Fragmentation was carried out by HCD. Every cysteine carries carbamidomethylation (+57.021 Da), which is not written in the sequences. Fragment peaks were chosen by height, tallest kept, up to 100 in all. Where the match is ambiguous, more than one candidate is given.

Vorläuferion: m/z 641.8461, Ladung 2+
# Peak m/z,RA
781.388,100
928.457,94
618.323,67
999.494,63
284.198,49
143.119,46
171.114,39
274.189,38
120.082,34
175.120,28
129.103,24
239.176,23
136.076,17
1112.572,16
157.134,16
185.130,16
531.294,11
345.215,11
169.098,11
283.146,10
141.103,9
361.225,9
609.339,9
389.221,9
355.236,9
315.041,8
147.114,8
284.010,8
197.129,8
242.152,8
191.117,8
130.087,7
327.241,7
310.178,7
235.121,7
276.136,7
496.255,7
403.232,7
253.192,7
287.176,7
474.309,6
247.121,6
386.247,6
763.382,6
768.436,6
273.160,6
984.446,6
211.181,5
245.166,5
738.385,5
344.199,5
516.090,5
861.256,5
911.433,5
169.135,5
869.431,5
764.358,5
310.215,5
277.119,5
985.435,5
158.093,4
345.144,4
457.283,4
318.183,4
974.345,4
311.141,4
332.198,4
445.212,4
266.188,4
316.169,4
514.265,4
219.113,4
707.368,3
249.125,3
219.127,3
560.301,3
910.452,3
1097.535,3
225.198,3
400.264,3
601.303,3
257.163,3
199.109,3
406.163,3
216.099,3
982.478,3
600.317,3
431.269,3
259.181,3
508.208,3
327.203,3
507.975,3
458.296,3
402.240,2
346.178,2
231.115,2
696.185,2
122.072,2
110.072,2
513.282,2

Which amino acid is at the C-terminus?
Arginine, written R.

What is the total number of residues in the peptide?
11 residues long.

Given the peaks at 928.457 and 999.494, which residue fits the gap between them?
The interval measures 71.037 and matches alanine (A), residue mass 71.037.

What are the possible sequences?
1. GILAFYSQEVR (near certain, 99%)

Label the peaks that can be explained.
  120.082 imm. F
  136.076 imm. Y
  143.119 a2
  157.134 internal LA-28
  158.093 y1-17
  171.114 b2
  175.120 y1
  185.130 internal LA
  191.117 internal AF-28
  216.099 internal SQ
  219.113 internal AF
  257.163 y2-17
  266.188 b3-18
  274.189 y2
  283.146 internal FY-28
  284.198 b3
  311.141 internal FY
  327.241 a4
  332.198 internal LAF
  345.144 internal SQE
  355.236 b4
  403.232 y3
  508.208 internal YSQE
  513.282 y4-18
  514.265 y4-17
  531.294 y4
  600.317 y5-18
  601.303 y5-17
  618.323 y5
  763.382 y6-18
  764.358 y6-17
  781.388 y6
  910.452 y7-18
  911.433 y7-17
  928.457 y7
  999.494 y8
  1112.572 y9

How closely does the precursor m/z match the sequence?
The deviation from the calculated m/z of 641.8431 is +4.6 ppm.

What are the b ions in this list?
b2, b3 and b4.

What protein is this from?
Uridine-cytidine kinase 2 (UCK2, Q9BZX2), residues 136 to 146.

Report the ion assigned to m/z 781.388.
At m/z 781.388 the ion is y6, which denotes the last 6 residues (YSQEVR), charge 1+.